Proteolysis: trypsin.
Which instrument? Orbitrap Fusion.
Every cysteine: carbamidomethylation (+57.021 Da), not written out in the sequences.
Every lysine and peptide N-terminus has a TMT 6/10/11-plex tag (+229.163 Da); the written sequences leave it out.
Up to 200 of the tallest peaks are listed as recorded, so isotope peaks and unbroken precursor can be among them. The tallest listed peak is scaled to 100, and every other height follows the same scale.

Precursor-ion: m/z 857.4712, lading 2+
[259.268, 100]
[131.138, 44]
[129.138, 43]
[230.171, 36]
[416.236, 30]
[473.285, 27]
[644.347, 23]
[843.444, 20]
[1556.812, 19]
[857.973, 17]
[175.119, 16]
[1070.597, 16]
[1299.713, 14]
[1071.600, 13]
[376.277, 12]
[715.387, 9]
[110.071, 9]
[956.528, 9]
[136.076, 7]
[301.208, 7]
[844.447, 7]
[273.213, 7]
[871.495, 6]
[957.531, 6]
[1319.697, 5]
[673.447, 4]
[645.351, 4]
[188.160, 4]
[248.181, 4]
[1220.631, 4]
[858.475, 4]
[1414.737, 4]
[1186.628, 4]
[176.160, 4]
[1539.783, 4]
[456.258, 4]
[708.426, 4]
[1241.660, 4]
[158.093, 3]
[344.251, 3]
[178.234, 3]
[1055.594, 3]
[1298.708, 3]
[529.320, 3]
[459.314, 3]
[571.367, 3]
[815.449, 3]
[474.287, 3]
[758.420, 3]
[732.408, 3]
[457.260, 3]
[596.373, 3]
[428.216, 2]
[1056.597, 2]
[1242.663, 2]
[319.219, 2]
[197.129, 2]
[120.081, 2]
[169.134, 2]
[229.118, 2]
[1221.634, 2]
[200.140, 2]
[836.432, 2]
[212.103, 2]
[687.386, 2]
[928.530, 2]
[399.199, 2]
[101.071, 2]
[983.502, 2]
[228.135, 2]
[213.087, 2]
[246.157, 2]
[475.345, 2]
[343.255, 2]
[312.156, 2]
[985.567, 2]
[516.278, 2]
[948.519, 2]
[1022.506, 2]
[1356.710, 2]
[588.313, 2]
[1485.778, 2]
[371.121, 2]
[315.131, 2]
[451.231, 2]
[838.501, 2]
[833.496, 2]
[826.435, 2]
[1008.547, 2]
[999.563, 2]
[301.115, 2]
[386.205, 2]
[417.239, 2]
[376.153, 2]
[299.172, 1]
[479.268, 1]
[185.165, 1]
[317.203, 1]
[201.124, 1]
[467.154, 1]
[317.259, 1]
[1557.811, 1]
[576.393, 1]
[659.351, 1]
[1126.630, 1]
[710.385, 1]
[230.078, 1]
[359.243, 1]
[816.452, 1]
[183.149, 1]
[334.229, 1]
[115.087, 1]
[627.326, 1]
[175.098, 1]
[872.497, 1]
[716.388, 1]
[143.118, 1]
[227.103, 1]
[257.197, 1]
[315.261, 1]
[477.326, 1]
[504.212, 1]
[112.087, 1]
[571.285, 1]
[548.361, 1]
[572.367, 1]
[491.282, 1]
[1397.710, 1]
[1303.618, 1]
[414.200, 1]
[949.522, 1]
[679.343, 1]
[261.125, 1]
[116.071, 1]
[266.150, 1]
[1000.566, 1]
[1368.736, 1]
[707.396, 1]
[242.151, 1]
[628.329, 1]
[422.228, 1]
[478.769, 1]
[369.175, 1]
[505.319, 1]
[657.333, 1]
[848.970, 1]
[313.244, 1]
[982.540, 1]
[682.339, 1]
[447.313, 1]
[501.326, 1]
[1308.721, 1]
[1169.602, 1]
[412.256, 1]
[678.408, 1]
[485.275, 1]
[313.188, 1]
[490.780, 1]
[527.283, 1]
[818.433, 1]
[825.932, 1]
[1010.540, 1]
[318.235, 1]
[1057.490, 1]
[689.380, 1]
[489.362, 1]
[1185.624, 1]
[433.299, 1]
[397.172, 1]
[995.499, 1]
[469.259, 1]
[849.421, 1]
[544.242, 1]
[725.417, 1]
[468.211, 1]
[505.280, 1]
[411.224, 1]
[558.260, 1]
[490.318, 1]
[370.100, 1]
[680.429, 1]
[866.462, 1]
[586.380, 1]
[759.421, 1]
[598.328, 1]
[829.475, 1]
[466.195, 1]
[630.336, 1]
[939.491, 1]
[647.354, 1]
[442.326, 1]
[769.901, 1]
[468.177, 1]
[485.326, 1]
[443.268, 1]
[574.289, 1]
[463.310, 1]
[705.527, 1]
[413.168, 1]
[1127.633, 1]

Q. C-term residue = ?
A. R = arginine.

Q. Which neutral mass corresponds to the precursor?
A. Multiplying (m/z − 1.00728) by 2 gives a neutral mass of 1712.928 Da.

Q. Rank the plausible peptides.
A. ADLDAQLVADNIAR [99%]

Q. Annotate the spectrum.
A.
101.07: immonium Q
112.09: immonium R-NH3
129.14: tag reporter
131.14: tag reporter
158.09: y1-NH3
175.12: y1
230.17: tag ion
246.16: y2
273.21: a1
299.17: int NIA
301.12: int ADN
301.21: b1
313.19: int AQL
315.13: int DAQ
359.24: y3
412.26: int AQLV
414.20: int ADNI
416.24: b2
417.24: b2 M+1
428.22: int LDAQ
456.26: y4-NH3
473.29: y4
474.29: y4 M+1
491.28: y9-H2O 2+
501.33: a3
529.32: b3
571.29: y5-NH3
588.31: y5
644.35: b4
645.35: b4 M+1
659.35: y6
687.39: a5
715.39: b5
716.39: b5 M+1
758.42: y7
759.42: y7 M+1
815.45: a6
816.45: a6 M+1
843.44: b6
844.45: b6 M+1
871.50: y8
872.50: y8 M+1
928.53: a7
956.53: b7
957.53: b7 M+1
982.54: y9-NH3
999.56: y9
1000.57: y9 M+1
1055.59: b8
1056.60: b8 M+1
1070.60: y10
1071.60: y10 M+1
1126.63: b9
1127.63: b9 M+1
1185.62: y11
1241.66: b10
1242.66: b10 M+1
1298.71: y12

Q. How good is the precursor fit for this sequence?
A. Error +1.1 ppm vs. calculated m/z 857.4703.

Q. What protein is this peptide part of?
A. Small ribosomal subunit protein uS3 (rpsC, P21465), residues 108 to 121.